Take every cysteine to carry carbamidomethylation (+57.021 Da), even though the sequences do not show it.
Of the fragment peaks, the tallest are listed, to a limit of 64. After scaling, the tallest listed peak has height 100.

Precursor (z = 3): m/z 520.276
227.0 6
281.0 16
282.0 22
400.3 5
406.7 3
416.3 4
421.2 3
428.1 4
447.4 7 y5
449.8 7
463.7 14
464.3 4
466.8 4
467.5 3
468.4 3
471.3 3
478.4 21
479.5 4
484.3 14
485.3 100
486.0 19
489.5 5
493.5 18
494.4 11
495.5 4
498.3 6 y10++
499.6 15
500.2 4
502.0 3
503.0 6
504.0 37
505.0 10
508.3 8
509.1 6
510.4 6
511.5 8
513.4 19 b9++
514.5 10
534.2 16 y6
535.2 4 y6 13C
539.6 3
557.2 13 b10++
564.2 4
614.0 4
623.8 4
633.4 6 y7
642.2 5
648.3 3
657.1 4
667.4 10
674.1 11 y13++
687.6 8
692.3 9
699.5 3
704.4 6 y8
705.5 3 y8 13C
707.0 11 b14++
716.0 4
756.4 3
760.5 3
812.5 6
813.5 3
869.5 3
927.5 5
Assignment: IVYSTYQAVSGSGVK [high]
Share of listed intensity explained: 17% | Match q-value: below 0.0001 | Source protein: Aspartate-semialdehyde dehydrogenase (asd, A0ABT5UM82) | Location: 151-165 | Species: Eubacterium limosum | Residues whose order the peaks leave open: I1-V2, Y3-T5, Y6-Q7, G11-V14

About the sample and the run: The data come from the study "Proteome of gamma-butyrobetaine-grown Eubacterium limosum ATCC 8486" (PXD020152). Source species: Eubacterium limosum. The sample: strain: ATCC 8486; genome: CP019962.1; material: cells; treatment: gamma-butyrobetaine as growth substrate; dose: 50 mM; medium: defined anaerobic low salt medium. Proteolytic enzyme: trypsin. Mass spectrometer used: Orbitrap Fusion. Low-resolution MS/MS; allow 0.5 m/z on fragment masses.